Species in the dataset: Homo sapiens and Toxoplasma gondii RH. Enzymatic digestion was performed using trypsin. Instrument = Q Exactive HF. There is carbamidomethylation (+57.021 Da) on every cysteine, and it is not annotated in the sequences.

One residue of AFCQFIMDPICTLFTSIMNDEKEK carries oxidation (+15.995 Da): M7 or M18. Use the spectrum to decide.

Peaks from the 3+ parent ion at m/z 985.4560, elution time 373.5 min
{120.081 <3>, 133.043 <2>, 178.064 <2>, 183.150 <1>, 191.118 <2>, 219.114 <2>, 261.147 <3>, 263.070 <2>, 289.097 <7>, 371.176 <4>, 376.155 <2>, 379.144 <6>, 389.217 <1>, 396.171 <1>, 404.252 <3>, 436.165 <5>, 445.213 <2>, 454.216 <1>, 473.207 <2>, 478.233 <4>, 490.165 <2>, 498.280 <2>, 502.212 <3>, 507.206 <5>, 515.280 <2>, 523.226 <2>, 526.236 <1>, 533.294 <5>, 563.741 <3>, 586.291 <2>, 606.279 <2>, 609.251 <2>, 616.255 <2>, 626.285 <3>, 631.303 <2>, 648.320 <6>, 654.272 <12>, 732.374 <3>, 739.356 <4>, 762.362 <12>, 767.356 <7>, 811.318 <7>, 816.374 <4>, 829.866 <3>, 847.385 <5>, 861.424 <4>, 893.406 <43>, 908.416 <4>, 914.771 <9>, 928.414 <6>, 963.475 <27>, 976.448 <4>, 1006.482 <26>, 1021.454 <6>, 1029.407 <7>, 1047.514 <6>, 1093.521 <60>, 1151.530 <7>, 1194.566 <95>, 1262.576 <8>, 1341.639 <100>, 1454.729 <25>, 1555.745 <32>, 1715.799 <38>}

Judged by y9 at 1093.521, y10 at 1194.566 and y11 at 1341.639, the fit is to M7 and not to M18. Modification site M7, peptide AFCQFIM(ox)DPICTLFTSIMNDEKEK.

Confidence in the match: 0.99
Annotation: 1341.639 y11, 1194.566 y10, 1093.521 y9, 893.406 y7, 1715.799 y14, 963.475 y16++, 1006.482 y8, 1454.729 y12, 762.362 y6, 654.272 b5, 767.356 b6, 289.097 CQ internal, 648.320 y5, 379.144 b3, 436.165 FCQ internal, 507.206 b4, 533.294 y4, 739.356 a6, 371.176 PIC internal, 404.252 y3, 732.374 PICTLF internal, 120.081 imm(F), 502.212 DEKE internal, 473.207 IM(ox)DP internal, 191.118 a2, 376.155 IM(ox)D internal, 523.226 FIM(ox)D internal, 133.043 imm(C(cam)), 263.070 M(ox)D internal, 219.114 b2, 515.280 y4-H2O, 389.217 QFI internal